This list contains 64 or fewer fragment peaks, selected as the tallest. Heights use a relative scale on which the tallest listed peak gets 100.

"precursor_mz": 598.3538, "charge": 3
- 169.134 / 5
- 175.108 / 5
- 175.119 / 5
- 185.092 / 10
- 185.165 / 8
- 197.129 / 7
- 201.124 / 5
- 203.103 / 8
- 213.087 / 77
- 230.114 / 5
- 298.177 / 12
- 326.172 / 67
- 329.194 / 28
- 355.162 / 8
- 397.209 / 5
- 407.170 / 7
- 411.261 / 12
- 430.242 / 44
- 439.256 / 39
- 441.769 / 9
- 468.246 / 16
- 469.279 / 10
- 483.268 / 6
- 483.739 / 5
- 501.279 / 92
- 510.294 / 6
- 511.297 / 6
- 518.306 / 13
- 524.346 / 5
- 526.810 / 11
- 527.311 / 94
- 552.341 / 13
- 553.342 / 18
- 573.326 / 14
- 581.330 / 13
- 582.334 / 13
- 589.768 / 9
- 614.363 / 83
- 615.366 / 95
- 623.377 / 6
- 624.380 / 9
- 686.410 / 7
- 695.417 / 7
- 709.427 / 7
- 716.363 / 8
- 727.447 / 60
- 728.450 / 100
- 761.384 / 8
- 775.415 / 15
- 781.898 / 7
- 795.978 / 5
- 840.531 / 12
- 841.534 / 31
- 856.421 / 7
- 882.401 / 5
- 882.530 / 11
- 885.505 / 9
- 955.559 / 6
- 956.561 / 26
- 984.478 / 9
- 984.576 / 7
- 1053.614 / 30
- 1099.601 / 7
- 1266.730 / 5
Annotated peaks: a2 175.11 | b2-H2O 185.09 | b2 203.10 | y8(2+) 441.77 | b5-NH3 510.29 | y5 573.33 | y6 686.41 | y15(2+) 795.98 | y8 882.53 | y12 1266.73
Proposed sequence: TTPVKPSSLPVIPDTIK
Probability: 90%
Mass error: +2.8 ppm
Share of listed intensity explained: 6%

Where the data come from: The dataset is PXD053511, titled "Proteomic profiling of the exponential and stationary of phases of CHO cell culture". Sampled organism(s): Cricetulus griseus. Recorded for this sample: strain: CHO-K1GS (non-antibody producing); material: cell pellet; medium: CD FortiCHO with 4 mM L-glutamine; treatment: cycloheximide before harvest; dose: 100 µg/ml for 5 min; time: 96 h (exponential phase). For digestion, trypsin was used. The spectra come from Orbitrap Eclipse, and fragmentation was by HCD.